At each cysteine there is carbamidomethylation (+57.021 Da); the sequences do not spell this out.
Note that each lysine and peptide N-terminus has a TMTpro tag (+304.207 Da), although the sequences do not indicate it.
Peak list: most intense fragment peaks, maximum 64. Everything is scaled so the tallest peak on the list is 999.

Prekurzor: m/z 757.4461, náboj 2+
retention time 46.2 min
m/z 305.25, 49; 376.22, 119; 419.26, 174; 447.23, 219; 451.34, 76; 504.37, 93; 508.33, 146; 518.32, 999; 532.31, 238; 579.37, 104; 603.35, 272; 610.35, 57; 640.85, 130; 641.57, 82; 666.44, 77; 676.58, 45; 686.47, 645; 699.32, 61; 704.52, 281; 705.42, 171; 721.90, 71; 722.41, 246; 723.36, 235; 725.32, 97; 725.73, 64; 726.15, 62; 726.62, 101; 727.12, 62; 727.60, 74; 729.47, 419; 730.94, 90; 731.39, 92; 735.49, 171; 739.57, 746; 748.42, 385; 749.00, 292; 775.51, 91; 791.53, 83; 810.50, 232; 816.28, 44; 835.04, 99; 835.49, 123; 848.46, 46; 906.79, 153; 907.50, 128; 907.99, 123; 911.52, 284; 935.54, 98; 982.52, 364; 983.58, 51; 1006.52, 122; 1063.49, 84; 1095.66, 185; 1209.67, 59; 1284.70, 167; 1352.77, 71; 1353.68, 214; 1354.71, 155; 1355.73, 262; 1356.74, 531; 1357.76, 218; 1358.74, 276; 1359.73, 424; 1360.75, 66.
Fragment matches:
y1 +K: 451.34
y2 +G: 508.33
y3 +A: 579.37
y4 +S: 666.44
y6 +SG: 810.50
y7 +T: 911.52
y8 +A: 982.52
y9 +I: 1095.66
b1 +N: 419.26
b2 +I: 532.31
b3 +A: 603.35
b4 +T: 704.52
b5 +S: 791.53
b6 +G: 848.46
b7 +S: 935.54
b8 +A: 1006.52
b9 +G: 1063.49
b4-18: 686.47
a2: 504.37
a4: 676.58
a7: 907.50
parent-18(2+): 748.42
y8 M+1: 983.58
Possible peptides: {"NIATSGSAGK": "99%"}
Modified residues: only the fixed ones
Error: +1.3 ppm
Matched intensity: 35%
Taxon: Streptomyces formicae
Precursor neutral mass: 1512.878 Da
Order taken from the database: none

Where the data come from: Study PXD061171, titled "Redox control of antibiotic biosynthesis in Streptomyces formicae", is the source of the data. Species sampled: Streptomyces formicae. The peptides result from digestion with trypsin. These are CID spectra acquired on Orbitrap Eclipse. Fragment m/z values are accurate only to about 0.5.